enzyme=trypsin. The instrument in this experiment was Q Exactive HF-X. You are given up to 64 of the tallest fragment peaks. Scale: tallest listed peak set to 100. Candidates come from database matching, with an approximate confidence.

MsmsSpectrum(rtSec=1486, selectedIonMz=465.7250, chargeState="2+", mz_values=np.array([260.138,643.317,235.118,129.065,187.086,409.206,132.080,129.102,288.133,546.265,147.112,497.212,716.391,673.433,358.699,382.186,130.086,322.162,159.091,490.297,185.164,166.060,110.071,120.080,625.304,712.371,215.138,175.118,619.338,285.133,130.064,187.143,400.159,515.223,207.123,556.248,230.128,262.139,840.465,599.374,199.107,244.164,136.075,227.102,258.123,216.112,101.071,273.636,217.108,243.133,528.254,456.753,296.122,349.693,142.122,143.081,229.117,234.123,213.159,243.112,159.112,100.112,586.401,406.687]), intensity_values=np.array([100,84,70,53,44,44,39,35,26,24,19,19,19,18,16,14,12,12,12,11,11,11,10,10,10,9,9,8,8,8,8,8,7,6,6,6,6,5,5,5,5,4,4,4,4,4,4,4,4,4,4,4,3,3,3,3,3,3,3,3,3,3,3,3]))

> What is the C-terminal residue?
Residue: lysine (K).

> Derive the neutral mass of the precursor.
The m/z less the proton mass (1.00728), all multiplied by 2, is 929.435 Da.

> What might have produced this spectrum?
TWPHFDK
Match probability: 98%
Runners-up: nothing close

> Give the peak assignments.
  260.138 a2
  643.317 y5
  235.118 int. PH
  409.206 y3
  129.102 y1-H2O
  288.133 b2
  546.265 y4
  147.112 y1
  497.212 int. PHFD
  382.186 int. PHF
  130.086 y1-NH3
  322.162 y5++
  159.091 imm. W
  110.071 imm. H
  120.080 imm. F
  625.304 y5-H2O
  285.133 int. HF
  400.159 int. HFD
  207.123 int. PH-CO
  262.139 y2
  273.636 y4++
  528.254 y4-H2O
  406.687 y6-NH3++

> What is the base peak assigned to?
Peak at m/z 260.138, assigned a2: the first 2 residues (TW), charge 1+, minus CO.

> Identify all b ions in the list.
b2.

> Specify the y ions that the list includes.
y1, y2, y3, y4 and y5.

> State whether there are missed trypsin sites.
None were missed.